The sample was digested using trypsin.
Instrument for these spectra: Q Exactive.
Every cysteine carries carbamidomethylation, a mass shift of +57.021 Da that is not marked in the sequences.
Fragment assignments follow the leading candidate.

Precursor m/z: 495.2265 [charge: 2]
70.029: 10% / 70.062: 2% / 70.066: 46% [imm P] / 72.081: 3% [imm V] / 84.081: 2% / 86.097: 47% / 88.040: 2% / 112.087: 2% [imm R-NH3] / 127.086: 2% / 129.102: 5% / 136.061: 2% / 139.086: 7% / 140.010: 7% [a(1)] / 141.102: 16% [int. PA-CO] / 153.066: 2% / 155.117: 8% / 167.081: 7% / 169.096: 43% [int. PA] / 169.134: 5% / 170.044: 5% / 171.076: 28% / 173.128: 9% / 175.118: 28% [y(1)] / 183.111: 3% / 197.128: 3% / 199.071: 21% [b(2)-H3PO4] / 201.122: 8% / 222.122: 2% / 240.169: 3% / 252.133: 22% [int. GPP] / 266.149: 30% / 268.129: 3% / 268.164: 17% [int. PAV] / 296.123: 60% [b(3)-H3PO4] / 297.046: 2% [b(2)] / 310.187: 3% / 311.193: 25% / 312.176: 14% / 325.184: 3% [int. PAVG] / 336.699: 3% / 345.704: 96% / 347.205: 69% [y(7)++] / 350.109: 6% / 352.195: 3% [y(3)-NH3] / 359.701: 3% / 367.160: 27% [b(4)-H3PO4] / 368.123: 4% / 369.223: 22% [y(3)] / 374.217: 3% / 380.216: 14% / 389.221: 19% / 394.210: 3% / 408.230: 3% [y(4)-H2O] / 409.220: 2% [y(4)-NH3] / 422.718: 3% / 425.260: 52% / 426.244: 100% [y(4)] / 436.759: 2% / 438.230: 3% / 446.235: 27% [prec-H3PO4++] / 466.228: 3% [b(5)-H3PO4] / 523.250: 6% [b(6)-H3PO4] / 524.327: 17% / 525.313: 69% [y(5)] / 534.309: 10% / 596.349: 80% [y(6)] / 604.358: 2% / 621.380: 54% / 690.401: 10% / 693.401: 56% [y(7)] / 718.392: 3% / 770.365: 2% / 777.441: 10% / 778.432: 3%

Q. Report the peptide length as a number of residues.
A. 9 amino acid residues.

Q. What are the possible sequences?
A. S(+79.97)EPAVGPPR
Chance of being right: 99%

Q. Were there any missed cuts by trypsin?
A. None present.

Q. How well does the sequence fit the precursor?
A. The mass error is +0.5 ppm, as the calculated m/z is 495.2262.